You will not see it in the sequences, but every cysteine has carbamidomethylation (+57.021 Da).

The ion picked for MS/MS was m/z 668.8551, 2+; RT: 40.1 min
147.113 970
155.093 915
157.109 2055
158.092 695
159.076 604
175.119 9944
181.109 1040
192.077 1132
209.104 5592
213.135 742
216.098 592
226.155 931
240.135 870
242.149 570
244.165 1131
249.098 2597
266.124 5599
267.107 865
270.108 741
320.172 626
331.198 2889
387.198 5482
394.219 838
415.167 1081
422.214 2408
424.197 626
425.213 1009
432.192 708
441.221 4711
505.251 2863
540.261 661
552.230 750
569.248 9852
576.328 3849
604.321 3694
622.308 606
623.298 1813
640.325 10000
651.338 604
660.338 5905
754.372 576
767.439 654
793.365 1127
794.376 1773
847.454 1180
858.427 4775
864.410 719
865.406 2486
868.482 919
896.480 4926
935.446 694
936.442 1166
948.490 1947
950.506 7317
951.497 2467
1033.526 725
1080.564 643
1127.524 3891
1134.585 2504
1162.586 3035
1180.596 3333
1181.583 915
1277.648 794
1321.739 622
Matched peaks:
m/z 175.12: y1
m/z 441.22: y3
m/z 950.51: y8
m/z 1180.60: y10
m/z 387.20: b3
m/z 767.44: b7
m/z 896.48: b8
m/z 1162.59: b10
m/z 157.11: y1-H2O
m/z 158.09: y1-NH3
m/z 424.20: y3-NH3
m/z 868.48: a8
m/z 1134.59: a10
m/z 660.34: precursor-NH3++
Candidate: RTEPVALEHER
How sure: very strong
Precursor error: +4.6 ppm
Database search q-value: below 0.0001
Protein match: Lysophosphatidylserine lipase ABHD12 (ABHD12, Q8N2K0)
Location: 4-14
Taxon: Homo sapiens
Observed mass: 1335.696 Da
Stretches of unproven order: T2-E3, P4-L7, H9-E10

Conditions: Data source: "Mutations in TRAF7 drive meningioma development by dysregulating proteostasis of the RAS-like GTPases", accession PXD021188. The sample originates from Homo sapiens. Tryptic digests of meningeal cells; about 3 µg peptides on an Ultimate 3000 RSLCnano with in-house C18 column and 140 min gradient, coupled to a Q Exactive HF; data-dependent top-16 acquisition, positive mode, HCD. Recorded for this sample: material: primary meningeal cells; extract: tryptic digest, total proteome. Digestion was done with trypsin. Acquisition was done on Q Exactive HF.